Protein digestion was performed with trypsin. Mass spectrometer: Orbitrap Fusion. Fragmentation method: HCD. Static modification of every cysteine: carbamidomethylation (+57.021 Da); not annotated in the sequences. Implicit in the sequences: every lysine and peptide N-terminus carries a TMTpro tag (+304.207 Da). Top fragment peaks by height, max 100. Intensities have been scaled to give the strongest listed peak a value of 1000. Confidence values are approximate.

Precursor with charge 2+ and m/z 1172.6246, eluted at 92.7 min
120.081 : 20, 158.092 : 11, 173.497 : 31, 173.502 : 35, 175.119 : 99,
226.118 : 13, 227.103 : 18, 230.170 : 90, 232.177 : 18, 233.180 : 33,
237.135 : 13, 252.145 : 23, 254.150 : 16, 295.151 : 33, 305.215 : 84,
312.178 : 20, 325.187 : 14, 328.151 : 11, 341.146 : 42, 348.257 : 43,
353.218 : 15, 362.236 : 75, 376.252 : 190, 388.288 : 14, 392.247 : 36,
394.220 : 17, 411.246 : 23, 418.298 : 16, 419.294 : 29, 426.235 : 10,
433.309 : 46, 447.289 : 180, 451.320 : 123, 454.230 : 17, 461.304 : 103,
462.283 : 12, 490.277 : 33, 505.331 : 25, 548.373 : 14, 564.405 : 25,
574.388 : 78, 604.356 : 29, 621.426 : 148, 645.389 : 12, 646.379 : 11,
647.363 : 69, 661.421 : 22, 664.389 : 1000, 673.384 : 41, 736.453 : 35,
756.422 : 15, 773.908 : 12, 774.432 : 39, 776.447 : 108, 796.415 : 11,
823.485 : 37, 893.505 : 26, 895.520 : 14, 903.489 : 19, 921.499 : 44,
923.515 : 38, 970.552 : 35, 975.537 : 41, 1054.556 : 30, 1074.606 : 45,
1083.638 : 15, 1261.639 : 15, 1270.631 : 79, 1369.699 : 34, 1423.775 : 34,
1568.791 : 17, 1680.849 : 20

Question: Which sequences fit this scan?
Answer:
#1 GVLSDFMTDVPVDPGVVHR (confidence 90%)

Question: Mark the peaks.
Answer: 664.389 -> y6 | 776.447 -> b5 | 461.304 -> b2 | 175.119 -> y1 | 305.215 -> intact tag | 1270.631 -> b9 | 574.388 -> b3 | 362.236 -> b1 | 647.363 -> y6-NH3 | 433.309 -> a2 | 1074.606 -> y10 | 975.537 -> y9 | 923.515 -> b6 | 1369.699 -> b10 | 490.277 -> int PGVVH | 295.151 -> y2-NH3 | 1054.556 -> b7 | 411.246 -> y3 | 661.421 -> b4 | 312.178 -> y2 | 1680.849 -> b13 | 120.081 -> immonium F | 394.220 -> y3-NH3 | 1568.791 -> y14 | 254.150 -> int PGV | 353.218 -> int PGVV | 895.520 -> a6 | 237.135 -> int VH | 158.092 -> y1-NH3

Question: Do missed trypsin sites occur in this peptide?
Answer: Missed cleavages: none.